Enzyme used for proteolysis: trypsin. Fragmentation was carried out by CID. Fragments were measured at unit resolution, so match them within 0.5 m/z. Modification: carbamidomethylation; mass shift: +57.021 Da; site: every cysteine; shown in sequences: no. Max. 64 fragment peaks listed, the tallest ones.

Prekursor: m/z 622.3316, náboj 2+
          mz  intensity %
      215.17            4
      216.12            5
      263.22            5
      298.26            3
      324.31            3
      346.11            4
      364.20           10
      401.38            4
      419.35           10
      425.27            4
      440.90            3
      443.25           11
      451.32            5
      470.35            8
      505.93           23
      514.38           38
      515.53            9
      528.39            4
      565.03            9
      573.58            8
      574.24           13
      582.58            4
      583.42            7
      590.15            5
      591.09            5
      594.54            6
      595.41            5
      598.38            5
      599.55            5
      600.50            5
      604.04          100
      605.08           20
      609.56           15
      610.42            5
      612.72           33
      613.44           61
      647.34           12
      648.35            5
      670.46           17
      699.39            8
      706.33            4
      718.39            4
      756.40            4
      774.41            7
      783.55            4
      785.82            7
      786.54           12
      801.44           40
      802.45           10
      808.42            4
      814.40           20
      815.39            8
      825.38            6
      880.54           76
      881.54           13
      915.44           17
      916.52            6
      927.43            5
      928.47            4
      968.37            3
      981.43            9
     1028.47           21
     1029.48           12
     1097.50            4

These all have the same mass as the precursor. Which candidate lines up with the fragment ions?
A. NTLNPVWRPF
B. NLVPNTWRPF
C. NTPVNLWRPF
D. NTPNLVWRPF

Option A: NTLNPVWRPF.

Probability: 0.99
Assignments: 263.22 (y2), 419.35 (y3), 801.44 (y6), 915.44 (y7), 1028.47 (y8), 216.12 (b2), 443.25 (b4), 825.38 (b7), 981.43 (b8), 425.27 (b4-H2O), 808.42 (b7-NH3), 613.44 (precursor-H2O++), 802.45 (y6 isotope), 916.52 (y7 isotope), 1029.48 (y8 isotope)